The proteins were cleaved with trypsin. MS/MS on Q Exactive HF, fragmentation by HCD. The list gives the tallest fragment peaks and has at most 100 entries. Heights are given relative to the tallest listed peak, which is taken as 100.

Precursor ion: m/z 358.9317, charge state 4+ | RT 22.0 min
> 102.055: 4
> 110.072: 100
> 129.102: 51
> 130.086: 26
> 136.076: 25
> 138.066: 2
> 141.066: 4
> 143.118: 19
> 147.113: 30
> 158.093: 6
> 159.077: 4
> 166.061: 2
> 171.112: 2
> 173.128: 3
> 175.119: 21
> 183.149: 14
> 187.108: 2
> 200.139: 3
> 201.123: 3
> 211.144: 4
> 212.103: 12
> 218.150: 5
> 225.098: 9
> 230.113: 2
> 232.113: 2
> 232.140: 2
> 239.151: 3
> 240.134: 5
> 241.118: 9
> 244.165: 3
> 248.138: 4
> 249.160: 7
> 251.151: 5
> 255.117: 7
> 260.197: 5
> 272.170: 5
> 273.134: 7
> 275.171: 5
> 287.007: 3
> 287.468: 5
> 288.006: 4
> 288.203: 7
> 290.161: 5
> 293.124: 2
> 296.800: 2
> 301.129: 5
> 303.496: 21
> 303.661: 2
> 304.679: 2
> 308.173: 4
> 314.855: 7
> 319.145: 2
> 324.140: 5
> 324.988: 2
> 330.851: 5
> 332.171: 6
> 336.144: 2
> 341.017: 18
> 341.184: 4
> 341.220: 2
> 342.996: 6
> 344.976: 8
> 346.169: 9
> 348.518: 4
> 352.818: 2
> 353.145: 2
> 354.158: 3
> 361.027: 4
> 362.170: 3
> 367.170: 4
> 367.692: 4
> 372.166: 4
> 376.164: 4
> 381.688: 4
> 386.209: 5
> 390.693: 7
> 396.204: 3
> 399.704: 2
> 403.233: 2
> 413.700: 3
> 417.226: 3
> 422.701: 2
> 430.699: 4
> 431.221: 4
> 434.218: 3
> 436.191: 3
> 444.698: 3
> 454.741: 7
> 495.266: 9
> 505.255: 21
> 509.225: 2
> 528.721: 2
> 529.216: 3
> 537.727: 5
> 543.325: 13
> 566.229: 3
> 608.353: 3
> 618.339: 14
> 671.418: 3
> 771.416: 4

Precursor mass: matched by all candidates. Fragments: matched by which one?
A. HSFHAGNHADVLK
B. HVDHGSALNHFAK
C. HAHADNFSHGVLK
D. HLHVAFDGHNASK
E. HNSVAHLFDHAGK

A, that is, HSFHAGNHADVLK. Looking at matched b and y ions, we get 11 for A, 3 for B, 4 for C, 2 for D and 2 for E.

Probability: 99%
Fragment assignments:
| m/z | ion |
|---|---|
| 110.072 | imm H |
| 129.102 | y_1-H2O |
| 130.086 | y_1-NH3 |
| 147.113 | y_1 |
| 225.098 | b_2 |
| 255.117 | b_4 2+ |
| 260.197 | y_2 |
| 296.800 | b_8 3+ |
| 319.145 | b_6 2+ |
| 354.158 | b_3-H2O |
| 372.166 | b_3 |
| 376.164 | b_7 2+ |
| 444.698 | b_8 2+ |
| 509.225 | b_4 |
| 528.721 | b_10-H2O 2+ |
| 529.216 | b_10-NH3 2+ |
| 537.727 | b_10 2+ |